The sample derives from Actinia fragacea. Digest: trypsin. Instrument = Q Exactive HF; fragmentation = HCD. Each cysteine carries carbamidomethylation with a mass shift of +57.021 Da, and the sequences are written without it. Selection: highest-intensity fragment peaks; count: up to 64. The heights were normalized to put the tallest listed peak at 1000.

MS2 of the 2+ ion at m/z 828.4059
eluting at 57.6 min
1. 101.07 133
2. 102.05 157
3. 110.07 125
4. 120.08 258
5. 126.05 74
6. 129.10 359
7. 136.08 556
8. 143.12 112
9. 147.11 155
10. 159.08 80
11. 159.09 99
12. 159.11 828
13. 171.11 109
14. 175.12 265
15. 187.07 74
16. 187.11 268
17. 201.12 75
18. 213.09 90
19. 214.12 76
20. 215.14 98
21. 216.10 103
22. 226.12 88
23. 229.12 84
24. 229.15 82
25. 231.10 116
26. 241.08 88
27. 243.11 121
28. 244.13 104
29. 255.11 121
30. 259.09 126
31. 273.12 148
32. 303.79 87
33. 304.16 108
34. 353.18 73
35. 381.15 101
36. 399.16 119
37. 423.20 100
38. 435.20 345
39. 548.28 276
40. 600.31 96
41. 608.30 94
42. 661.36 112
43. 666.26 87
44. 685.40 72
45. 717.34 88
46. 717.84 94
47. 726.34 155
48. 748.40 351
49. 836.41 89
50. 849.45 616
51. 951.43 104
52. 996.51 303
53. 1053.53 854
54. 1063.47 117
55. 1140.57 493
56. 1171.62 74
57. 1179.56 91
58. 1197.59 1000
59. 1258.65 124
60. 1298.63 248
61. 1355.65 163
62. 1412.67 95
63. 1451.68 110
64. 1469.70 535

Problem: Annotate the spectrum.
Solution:
175.12: y1 +R
304.16: y2 +E
435.20: y3 +M
548.28: y4 +L
661.36: y5 +L
748.40: y6 +S
849.45: y7 +T
996.51: y8 +F
1053.53: y9 +G
1140.57: y10 +S
1197.59: y11 +G
1298.63: y12 +T
1355.65: y13 +G
1412.67: y14 +G
1469.70: y15 +G
187.11: b2 +SV
244.13: b3 +G
1451.68: y15-H2O
726.34: y15-H2O++
226.12: b3-H2O
159.11: a2
159.08: internal GT
201.12: internal SL
214.12: internal VGG
216.10: internal GGT
273.12: internal GGGT
102.05: E immonium
120.08: F immonium

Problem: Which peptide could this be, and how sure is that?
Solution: SVGGGTGSGFTSLLMER
How sure: high
Next best: -

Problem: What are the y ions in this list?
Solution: y1, y2, y3, y4, y5, y6, y7, y8, y9, y10, y11, y12, y13, y14 and y15.

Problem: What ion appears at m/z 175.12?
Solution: The identity of the m/z 175.12 peak is y1: the last residue (R), charge 1+.

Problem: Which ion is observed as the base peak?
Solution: The peak at m/z 1197.59 is assigned to y11, which represents the last 11 residues (GSGFTSLLMER), charge 1+.